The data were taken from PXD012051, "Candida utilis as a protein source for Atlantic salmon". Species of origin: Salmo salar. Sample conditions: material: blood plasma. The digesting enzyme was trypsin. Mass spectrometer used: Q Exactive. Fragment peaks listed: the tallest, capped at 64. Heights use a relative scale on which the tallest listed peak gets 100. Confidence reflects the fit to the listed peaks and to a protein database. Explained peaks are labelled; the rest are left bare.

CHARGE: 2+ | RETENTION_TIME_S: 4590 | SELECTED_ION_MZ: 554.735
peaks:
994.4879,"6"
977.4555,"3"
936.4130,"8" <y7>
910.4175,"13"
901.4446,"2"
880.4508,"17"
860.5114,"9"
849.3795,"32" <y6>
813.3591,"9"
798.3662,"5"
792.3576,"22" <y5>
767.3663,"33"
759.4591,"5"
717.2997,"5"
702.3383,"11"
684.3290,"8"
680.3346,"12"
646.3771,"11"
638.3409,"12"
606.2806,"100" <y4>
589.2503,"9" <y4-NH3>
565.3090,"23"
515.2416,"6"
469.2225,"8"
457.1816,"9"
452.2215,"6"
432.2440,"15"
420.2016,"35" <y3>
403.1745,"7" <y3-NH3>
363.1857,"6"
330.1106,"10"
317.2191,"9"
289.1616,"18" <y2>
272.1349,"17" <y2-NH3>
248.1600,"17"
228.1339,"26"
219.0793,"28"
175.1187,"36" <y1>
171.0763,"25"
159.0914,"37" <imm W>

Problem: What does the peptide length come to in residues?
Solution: 9 residues long.

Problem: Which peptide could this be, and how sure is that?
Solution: DGSGWWMNR (99%)

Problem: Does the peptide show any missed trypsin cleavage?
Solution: It has none.

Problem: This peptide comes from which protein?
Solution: ribonuclease H (LOC106609923, A0ABM3F5J3), residues 392 to 400; number of other genes with the same peptide: 1.

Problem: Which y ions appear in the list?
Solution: y1, y2, y3, y4, y5, y6 and y7.

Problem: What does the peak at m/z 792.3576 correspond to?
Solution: The identity of the m/z 792.3576 peak is y5: the last 5 residues (WWMNR), charge 1+.